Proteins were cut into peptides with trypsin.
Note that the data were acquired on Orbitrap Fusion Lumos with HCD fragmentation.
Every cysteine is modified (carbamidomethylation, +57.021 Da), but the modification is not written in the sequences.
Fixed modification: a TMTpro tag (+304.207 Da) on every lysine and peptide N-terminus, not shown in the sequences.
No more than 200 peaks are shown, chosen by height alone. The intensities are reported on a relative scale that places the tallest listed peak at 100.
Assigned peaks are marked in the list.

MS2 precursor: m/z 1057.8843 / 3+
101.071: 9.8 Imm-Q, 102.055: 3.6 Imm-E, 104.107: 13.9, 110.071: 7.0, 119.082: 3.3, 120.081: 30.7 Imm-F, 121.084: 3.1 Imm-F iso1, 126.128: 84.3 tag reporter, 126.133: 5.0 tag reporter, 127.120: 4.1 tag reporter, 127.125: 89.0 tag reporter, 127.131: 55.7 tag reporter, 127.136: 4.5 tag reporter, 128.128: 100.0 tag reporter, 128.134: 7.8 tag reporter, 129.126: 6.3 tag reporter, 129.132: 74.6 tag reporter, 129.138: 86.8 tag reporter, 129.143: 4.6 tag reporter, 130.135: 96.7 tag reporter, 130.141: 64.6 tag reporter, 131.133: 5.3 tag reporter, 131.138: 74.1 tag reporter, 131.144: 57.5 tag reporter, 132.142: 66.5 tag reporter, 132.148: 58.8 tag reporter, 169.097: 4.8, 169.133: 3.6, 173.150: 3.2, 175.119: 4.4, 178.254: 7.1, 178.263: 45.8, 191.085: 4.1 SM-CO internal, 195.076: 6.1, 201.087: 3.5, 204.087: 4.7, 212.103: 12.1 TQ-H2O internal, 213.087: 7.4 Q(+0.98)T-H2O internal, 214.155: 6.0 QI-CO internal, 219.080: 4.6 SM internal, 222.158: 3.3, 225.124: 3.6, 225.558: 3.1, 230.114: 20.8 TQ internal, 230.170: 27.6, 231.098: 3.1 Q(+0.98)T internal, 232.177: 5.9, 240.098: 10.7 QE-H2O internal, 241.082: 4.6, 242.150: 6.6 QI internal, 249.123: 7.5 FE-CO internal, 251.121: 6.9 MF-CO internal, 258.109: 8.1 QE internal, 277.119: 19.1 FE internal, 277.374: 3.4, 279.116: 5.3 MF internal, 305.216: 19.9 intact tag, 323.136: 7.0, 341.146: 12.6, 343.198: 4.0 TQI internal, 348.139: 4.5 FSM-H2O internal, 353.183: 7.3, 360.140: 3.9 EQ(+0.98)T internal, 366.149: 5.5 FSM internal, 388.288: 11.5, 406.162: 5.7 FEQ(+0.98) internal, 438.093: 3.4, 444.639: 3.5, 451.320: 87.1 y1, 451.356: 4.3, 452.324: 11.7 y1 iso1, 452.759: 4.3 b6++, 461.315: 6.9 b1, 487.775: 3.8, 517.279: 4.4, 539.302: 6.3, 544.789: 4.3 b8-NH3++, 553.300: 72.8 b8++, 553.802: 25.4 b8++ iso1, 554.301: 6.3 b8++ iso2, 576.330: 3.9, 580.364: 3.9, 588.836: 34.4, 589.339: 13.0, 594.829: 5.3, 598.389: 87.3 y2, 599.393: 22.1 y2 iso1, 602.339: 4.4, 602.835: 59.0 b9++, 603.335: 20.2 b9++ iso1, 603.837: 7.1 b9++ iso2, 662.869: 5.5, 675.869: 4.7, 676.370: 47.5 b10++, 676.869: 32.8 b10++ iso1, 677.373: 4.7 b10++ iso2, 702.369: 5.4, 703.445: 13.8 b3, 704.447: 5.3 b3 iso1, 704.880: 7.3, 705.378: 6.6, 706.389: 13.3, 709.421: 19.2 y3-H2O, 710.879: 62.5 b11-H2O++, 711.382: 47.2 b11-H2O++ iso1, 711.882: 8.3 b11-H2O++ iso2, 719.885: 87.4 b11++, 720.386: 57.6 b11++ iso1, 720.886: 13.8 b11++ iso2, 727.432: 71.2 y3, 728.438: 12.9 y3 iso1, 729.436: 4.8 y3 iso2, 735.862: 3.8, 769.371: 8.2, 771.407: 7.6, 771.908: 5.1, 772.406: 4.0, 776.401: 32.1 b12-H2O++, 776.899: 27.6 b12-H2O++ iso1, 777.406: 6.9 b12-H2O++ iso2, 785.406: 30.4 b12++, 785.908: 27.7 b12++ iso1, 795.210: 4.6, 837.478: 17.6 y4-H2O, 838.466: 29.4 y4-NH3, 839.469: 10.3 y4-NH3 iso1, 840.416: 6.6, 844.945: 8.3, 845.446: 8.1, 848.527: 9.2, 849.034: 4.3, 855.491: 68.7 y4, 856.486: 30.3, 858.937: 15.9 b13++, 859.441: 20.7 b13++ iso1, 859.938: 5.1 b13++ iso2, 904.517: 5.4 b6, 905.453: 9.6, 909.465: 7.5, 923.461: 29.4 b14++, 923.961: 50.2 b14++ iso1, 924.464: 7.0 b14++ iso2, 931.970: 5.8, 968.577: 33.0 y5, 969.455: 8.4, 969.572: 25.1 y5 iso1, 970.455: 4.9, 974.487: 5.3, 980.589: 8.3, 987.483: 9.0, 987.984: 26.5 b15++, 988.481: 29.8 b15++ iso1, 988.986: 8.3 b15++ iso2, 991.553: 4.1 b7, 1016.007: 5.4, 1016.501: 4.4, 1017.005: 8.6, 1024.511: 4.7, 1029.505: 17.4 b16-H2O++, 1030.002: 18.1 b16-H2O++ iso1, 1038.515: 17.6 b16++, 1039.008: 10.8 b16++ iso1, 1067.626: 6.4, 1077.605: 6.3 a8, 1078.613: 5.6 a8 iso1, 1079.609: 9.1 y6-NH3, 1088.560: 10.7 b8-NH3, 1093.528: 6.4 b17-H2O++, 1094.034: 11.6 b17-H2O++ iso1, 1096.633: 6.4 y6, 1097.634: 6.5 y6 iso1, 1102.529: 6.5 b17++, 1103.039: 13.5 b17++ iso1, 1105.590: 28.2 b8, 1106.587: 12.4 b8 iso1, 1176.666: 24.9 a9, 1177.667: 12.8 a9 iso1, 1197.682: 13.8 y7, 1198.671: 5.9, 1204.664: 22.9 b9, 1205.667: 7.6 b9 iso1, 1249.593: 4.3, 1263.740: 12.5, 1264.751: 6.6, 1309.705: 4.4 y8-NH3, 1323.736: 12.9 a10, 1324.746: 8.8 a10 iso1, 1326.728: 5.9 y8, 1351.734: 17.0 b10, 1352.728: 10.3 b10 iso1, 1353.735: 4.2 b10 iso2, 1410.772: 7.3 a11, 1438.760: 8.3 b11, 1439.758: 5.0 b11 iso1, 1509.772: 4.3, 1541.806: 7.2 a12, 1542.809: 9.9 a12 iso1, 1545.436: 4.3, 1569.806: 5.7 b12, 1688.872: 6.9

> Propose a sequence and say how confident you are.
{"RIEGGSSNVFSMFEQ(+0.98)TQIQEFK": 0.99}

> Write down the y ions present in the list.
y1, y2, y3, y4, y5, y6, y7 and y8.